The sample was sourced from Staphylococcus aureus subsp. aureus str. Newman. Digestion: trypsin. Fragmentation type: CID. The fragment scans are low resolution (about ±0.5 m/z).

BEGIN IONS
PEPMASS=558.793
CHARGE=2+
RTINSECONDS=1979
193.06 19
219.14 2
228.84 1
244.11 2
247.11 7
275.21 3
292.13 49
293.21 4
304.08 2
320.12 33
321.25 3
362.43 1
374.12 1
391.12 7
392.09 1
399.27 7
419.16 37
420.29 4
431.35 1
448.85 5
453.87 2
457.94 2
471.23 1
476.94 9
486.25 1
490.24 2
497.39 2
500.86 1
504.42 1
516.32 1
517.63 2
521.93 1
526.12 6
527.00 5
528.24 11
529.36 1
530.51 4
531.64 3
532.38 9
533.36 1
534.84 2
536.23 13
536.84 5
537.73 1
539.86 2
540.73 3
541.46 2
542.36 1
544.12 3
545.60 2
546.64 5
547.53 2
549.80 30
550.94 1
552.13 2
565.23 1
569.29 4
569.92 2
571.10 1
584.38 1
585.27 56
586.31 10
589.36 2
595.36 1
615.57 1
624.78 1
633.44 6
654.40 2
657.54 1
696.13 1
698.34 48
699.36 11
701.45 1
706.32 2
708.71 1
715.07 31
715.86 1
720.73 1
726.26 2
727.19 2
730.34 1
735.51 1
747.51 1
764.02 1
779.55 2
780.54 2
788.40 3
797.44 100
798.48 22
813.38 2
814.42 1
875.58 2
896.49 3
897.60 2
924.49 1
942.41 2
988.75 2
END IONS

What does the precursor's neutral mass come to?
1115.571 Da. Working: subtract the proton mass 1.00728 from the m/z, then multiply by 2.

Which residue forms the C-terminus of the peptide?
R, that is, arginine.

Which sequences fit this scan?
(cam)-YVVIGHSER
Chance of being right: 85%
Other contenders: none in contention

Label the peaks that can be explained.
193.06 -> a1, 292.13 -> a2, 320.12 -> b2, 391.12 -> y3, 392.09 -> y3 M+1, 399.27 -> y7(2+), 419.16 -> b3, 420.29 -> b3 M+1, 448.85 -> y8(2+), 528.24 -> y4, 529.36 -> y4 M+1, 532.38 -> b4, 533.36 -> b4 M+1, 549.80 -> prec-H2O(2+), 585.27 -> y5, 586.31 -> y5 M+1, 698.34 -> y6, 699.36 -> y6 M+1, 797.44 -> y7, 798.48 -> y7 M+1, 813.38 -> b7, 814.42 -> b7 M+1, 896.49 -> y8, 897.60 -> y8 M+1

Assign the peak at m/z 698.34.
The ion observed at m/z 698.34 is y6. It represents the last 6 residues (IGHSER), charge 1+.

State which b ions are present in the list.
b2, b3, b4 and b7.